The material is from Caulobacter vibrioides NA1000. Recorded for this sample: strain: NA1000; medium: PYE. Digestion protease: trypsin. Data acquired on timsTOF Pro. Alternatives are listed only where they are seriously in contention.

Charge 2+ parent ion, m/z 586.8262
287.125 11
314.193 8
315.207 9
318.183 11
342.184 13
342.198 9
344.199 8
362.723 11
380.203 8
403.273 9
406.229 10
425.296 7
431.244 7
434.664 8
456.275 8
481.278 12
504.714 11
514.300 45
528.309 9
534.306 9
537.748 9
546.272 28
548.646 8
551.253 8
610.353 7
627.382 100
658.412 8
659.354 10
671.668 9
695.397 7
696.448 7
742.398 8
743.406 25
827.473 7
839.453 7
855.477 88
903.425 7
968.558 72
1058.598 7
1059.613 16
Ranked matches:
1. [Acetyl]-MLKVLQADGR (low, 55%)
Observed mass: 1171.638 Da
Marked peaks: {"y(5)": 546.27, "y(6)": 659.35, "b(4)": 514.30, "b(5)": 627.38, "b(5)^2": 314.19, "b(5)-NH3": 610.35}